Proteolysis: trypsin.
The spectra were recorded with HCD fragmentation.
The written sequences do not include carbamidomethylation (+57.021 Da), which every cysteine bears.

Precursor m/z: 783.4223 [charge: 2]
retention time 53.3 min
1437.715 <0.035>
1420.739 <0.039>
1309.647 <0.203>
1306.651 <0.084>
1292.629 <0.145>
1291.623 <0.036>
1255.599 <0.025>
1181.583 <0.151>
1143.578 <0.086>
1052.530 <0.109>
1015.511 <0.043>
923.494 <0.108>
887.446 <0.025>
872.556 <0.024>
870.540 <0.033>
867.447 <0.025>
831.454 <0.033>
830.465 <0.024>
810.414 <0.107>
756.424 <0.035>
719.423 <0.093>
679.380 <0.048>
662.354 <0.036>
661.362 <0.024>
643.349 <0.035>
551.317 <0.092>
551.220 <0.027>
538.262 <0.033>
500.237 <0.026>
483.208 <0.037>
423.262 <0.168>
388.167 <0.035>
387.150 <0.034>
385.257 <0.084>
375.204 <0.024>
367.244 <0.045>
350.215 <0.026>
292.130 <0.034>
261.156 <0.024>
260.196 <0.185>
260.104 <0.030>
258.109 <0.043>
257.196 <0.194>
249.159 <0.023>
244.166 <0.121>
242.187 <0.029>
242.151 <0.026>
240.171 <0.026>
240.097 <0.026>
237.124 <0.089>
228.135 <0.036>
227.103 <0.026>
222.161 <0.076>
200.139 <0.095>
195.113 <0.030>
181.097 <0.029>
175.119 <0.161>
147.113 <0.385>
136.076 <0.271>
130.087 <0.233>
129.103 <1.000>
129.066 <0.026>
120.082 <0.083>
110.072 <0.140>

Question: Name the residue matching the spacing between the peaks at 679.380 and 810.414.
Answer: For a gap of 131.034, the match is methionine (M), with residue mass 131.040.

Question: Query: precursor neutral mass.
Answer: The calculation (m/z − 1.00728) × 2 returns 1564.830 Da.

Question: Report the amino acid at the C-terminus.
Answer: Lysine (K).

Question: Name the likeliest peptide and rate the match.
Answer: KKQEELMQQYLK [99%]

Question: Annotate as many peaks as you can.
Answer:
m/z 129.10: y1-H2O
m/z 130.09: y1-NH3
m/z 136.08: imm(Y)
m/z 147.11: y1
m/z 240.10: int(QE-H2O)
m/z 240.17: b2-NH3
m/z 242.19: y2-H2O
m/z 257.20: b2
m/z 258.11: int(QE)
m/z 260.10: int(MQ)
m/z 260.20: y2
m/z 292.13: int(QY)
m/z 367.24: b3-H2O
m/z 385.26: b3
m/z 387.15: int(QEE)
m/z 388.17: int(MQQ)
m/z 423.26: y3
m/z 500.24: int(QEEL)
m/z 551.32: y4
m/z 643.35: b5
m/z 662.35: y5-NH3
m/z 679.38: y5
m/z 756.42: b6
m/z 810.41: y6
m/z 923.49: y7
m/z 1015.51: b8
m/z 1052.53: y8
m/z 1143.58: b9
m/z 1181.58: y9
m/z 1291.62: y10-H2O
m/z 1292.63: y10-NH3
m/z 1306.65: b10
m/z 1309.65: y10
m/z 1420.74: y11-NH3
m/z 1437.72: y11

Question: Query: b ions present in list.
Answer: b2, b3, b5, b6, b8, b9 and b10.

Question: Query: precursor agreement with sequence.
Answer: The expected m/z is 783.4214, making the error +1.1 ppm.